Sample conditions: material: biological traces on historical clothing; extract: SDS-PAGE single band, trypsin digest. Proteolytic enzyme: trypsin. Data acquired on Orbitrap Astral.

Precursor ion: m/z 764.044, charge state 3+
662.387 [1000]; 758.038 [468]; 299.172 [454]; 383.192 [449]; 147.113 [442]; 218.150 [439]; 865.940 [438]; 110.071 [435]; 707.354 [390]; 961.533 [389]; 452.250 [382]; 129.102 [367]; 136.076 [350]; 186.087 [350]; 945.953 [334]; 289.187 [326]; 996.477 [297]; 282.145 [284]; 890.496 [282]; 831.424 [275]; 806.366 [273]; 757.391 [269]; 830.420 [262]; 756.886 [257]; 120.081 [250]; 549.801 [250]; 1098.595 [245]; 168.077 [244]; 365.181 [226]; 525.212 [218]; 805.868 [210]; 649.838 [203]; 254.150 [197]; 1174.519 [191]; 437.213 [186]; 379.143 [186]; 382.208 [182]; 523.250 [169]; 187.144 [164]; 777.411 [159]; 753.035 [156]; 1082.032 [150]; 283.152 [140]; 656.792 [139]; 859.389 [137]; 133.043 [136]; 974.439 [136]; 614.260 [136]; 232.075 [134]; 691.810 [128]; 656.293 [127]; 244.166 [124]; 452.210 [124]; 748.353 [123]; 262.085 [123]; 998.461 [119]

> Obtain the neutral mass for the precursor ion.
The neutral mass is 2289.110 Da, from (m/z − 1.00728) × 3.

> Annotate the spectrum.
110.071 [imm H], 120.081 [imm F], 129.102 [y1-H2O], 133.043 [imm C(cam)], 136.076 [imm Y], 147.113 [y1], 168.077 [b2-H2O], 186.087 [b2], 218.150 [y2], 232.075 [internal C[Carbamidomethyl]A], 262.085 [internal TC[Carbamidomethyl]], 282.145 [b3-NH3], 289.187 [y3], 299.172 [b3], 379.143 [internal C[Carbamidomethyl]AF], 382.208 [b4-H2O], 383.192 [b4-NH3], 437.213 [internal HALD], 452.250 [y4], 549.801 [y10 2+], 614.260 [b6-NH3], 649.838 [y12 2+], 656.293 [b12-H2O 2+], 656.792 [b12-H2O 2+ isotope], 662.387 [y6], 691.810 [b13-H2O 2+], 707.354 [y13 2+], 748.353 [b14-H2O 2+], 756.886 [y14 2+], 757.391 [y14 2+ isotope], 758.038 [prec-H2O 3+], 777.411 [y7], 805.868 [b15-H2O 2+], 806.366 [b15-H2O 2+ isotope], 830.420 [y15 2+], 865.940 [y16 2+], 890.496 [y8], 945.953 [y17 2+], 961.533 [y9], 974.439 [b9-H2O], 996.477 [y18 2+], 1098.595 [y10], 1174.519 [b11-H2O]

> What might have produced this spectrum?
QGLTC[Carbamidomethyl]AFVDAEHALDPIYAAK
ID confidence: firm, 99%

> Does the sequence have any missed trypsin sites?
There are none.

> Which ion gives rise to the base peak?
Ion: y6. m/z: 662.387. Corresponds to the last 6 residues (PIYAAK), charge 1+.

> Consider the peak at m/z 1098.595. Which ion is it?
The peak at m/z 1098.595 belongs to y10, i.e. the last 10 residues (HALDPIYAAK), charge 1+.